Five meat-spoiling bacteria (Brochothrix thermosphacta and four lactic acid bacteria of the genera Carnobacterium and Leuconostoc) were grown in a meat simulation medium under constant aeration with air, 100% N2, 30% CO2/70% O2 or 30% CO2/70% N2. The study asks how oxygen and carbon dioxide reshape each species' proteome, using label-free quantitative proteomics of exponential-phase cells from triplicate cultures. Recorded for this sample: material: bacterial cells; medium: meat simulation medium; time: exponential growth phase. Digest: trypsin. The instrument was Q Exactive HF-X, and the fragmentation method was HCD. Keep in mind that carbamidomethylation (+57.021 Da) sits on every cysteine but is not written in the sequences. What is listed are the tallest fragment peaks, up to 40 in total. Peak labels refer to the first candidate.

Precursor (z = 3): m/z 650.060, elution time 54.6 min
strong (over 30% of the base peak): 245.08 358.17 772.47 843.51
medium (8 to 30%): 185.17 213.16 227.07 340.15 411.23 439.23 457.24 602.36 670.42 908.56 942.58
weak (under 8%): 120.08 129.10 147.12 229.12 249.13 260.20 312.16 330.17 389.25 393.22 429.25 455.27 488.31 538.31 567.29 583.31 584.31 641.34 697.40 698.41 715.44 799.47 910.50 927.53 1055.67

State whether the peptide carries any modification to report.
Nope.

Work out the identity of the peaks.
y1 +K = 147.12 | y3 +LE = 389.25 | y6 +PLA = 670.42 | y7 +E = 799.47 | y8 +Q = 927.53 | b2 +VI = 213.16 | b6 = 698.41 | b8 +PL = 908.56 | y1-H2O = 129.10 | y8-NH3 = 910.50 | a2 = 185.17

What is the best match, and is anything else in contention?
VILKDEPLLQEPLALEK
Match confidence: confident
Likely interfering peptide: EDLVAGLNVELK/2 at m/z 650.37, with b2 = 245.08 | y2 = 260.20 | b3 = 358.17 | b4 = 457.24 | y4 = 488.31 | y5 = 602.36 | y6 = 715.44 | y7 = 772.47 | y8 = 843.51 | y9 = 942.58 | y10 = 1055.67